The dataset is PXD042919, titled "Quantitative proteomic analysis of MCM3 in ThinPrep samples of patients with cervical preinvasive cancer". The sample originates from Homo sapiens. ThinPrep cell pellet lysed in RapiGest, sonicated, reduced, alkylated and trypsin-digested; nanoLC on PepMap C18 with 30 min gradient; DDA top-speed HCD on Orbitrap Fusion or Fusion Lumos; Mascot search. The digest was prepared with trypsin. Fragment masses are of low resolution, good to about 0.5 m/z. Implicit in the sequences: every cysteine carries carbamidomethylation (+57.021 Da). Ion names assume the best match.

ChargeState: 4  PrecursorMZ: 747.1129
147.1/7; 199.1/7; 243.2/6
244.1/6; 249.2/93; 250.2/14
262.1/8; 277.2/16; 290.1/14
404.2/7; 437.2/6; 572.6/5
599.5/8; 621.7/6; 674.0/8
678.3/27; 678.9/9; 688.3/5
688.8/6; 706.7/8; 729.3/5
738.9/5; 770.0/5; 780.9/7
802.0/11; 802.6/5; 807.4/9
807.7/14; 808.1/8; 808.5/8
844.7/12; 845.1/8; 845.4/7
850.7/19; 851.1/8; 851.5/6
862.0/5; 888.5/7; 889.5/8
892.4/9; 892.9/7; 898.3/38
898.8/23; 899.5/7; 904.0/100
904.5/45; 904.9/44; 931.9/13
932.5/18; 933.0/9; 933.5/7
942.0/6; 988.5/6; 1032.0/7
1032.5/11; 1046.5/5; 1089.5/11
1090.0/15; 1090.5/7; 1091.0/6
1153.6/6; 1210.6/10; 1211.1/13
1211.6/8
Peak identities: none made
Match: none found
Neutral mass: 2984.422 Da